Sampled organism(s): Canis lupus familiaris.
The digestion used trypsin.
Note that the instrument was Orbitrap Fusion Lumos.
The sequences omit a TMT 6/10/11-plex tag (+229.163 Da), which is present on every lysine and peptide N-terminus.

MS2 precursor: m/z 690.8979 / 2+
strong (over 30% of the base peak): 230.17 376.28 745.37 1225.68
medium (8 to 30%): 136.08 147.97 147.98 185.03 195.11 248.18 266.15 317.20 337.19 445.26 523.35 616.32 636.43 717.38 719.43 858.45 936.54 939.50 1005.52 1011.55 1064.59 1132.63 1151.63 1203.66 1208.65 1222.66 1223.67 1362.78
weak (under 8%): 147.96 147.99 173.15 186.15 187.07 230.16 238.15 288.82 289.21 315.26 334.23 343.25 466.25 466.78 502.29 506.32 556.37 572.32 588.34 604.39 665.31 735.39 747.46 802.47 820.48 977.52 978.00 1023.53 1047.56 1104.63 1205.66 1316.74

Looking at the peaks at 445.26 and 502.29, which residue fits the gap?
Here the gap is 57.03, a match for glycine (G) with its residue mass of 57.02.

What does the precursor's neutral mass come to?
Result 1379.781 Da; calc: (m/z − 1.00728) × 2.

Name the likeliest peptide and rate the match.
  SQGNELFK, probability 99%

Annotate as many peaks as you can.
230.17 (cleaved tag); 376.28 (y1); 745.37 (b5); 858.45 (b6); 523.35 (y2); 1005.52 (b7); 317.20 (b1); 636.43 (y3); 717.38 (a5); 936.54 (y6); 445.26 (b2); 1064.59 (y7); 616.32 (b4); 289.21 (a1); 502.29 (b3); 588.34 (a4); 506.32 (y2-NH3); 747.46 (y4-H2O); 977.52 (a7)

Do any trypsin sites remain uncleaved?
None were missed.

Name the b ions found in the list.
b1, b2, b3, b4, b5, b6 and b7.

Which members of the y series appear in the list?
y1, y2, y3, y6 and y7.